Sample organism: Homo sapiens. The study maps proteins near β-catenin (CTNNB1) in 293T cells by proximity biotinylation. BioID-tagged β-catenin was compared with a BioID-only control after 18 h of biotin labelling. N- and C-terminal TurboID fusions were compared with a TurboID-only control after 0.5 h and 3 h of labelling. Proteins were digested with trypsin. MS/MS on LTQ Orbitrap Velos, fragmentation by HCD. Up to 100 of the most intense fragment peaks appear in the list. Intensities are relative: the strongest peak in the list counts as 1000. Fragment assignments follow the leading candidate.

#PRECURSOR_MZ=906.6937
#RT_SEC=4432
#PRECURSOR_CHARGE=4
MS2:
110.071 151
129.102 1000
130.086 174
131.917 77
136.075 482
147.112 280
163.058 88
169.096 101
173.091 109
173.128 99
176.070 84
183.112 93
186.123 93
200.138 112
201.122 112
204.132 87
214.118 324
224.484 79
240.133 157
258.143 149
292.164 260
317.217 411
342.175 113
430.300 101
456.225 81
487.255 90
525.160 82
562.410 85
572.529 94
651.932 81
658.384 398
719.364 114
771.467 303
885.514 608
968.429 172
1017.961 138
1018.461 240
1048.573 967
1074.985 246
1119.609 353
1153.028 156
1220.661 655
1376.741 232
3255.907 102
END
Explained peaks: 147.11 [y1], 317.22 [y3], 430.30 [y4], 658.38 [y6], 771.47 [y7], 885.51 [y8], 1048.57 [y9], 1119.61 [y10], 1220.66 [y11], 1376.74 [y13], 292.16 [b2], 968.43 [b18²⁺], 1017.96 [b19²⁺], 1074.99 [b20²⁺], 1153.03 [b22²⁺], 129.10 [y1-H2O], 130.09 [y1-NH3], 173.09 [internal AT], 173.13 [internal VT-CO], 183.11 [internal VT-H2O], 186.12 [internal VN-CO], 201.12 [internal VT], 214.12 [internal VN], 240.13 [internal SAV-H2O], 258.14 [internal SAV], 342.18 [internal NIN], 456.23 [internal NINN], 110.07 [imm. H], 136.08 [imm. Y], 1018.46 [b19²⁺ M+1]
Plausible peptides:
1. YKYGYNAGEATHHAVDSAVNVGVTAYNINNIGIK - fairly high
Modified residues: none
Elemental formula: C161H243N45O51
Calculated mass: 3622.7805 Da
Intensity explained: 87%
Bonds covered: 15 of 33
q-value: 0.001
From protein: Spartin (SPART, Q8N0X7)
Position in protein: 577-610
Precursor neutral mass: 3622.746 Da